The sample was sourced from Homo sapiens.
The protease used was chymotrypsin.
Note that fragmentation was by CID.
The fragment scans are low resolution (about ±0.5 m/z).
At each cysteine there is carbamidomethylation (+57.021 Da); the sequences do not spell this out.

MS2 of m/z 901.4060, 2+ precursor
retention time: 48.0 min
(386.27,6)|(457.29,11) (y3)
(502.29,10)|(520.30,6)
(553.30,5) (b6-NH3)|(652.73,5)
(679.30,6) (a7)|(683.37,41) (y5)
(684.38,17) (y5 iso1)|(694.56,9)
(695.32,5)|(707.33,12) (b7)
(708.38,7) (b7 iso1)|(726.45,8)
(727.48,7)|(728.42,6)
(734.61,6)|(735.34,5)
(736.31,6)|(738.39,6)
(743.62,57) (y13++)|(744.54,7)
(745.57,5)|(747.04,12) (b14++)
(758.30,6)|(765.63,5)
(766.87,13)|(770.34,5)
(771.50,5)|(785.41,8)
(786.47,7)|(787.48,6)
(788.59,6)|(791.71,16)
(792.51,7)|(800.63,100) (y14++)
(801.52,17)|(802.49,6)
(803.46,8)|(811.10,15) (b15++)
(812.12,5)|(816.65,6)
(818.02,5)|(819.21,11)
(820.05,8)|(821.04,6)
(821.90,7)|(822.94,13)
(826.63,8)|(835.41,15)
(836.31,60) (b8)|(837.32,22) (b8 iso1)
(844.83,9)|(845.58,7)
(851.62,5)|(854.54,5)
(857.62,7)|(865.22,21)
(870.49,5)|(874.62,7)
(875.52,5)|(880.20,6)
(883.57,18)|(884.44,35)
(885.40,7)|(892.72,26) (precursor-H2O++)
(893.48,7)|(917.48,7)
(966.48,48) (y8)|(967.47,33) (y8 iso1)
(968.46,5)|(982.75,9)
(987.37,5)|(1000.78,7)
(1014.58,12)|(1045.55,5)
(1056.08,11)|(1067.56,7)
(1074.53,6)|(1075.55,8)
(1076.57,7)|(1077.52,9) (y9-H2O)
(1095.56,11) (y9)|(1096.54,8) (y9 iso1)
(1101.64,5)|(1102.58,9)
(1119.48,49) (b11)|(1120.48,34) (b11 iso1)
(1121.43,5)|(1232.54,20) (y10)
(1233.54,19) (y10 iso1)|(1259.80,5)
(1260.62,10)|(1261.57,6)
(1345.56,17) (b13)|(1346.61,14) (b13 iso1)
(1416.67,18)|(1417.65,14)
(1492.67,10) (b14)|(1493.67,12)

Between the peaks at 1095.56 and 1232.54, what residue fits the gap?
The separation is 136.98, consistent with histidine (H) at residue mass 137.06.

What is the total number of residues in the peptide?
It contains 16 residues.

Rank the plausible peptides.
SDNPGVHEPGEPEFKY
Confidence: near certain

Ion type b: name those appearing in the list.
b7, b8, b11, b13, b14 and b15.

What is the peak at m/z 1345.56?
The signal at m/z 1345.56 corresponds to b13, namely the first 13 residues (SDNPGVHEPGEPE), charge 1+.